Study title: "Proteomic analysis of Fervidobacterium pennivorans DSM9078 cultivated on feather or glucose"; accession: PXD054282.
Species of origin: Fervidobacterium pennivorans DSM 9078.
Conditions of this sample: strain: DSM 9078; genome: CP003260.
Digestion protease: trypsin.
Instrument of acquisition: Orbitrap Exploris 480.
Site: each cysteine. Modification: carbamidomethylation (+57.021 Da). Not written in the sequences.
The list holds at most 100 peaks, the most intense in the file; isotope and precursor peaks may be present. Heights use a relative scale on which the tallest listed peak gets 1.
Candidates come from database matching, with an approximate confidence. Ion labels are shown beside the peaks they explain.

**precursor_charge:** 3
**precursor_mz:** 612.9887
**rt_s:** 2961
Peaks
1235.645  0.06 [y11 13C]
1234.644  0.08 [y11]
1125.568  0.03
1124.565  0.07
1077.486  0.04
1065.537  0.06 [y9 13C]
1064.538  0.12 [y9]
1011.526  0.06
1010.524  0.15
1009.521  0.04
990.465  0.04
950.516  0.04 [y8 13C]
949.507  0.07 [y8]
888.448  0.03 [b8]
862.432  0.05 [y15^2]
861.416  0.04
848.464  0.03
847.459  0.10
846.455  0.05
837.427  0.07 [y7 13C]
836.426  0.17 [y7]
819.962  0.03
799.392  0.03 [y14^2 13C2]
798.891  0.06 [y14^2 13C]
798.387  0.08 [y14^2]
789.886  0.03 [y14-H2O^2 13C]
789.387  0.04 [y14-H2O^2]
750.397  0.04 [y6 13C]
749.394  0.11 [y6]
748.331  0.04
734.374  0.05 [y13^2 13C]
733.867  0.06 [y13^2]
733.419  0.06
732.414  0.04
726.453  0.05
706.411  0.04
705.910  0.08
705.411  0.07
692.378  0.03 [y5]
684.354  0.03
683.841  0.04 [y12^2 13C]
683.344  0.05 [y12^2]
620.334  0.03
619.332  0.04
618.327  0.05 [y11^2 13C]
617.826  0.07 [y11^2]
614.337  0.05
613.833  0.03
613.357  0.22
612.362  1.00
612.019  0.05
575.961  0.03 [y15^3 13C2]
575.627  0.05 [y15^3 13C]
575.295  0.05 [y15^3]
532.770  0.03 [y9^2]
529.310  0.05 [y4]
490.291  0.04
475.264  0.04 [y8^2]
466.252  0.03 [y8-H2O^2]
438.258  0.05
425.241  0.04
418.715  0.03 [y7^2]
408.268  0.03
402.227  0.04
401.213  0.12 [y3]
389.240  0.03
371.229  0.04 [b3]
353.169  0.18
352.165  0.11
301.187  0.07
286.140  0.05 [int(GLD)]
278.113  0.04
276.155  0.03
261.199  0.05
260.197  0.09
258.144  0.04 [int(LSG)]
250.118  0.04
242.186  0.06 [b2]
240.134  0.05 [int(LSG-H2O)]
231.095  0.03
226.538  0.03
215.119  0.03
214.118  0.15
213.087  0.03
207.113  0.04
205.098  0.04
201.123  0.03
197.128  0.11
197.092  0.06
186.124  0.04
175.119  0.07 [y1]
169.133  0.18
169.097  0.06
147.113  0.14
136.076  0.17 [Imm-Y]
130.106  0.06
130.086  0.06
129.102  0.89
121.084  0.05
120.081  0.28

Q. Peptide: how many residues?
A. Peptide length = 16 residues.

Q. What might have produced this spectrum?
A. IKETMGLDLSGYKPER, near certain, 99%
Another precursor seems to contribute: FSELDDEELK, charge 2, m/z 612.79; its peaks: y1 147.113, y2 260.197, y3 389.240, y6 748.331, y7 861.416, y8 990.465, y9 1077.486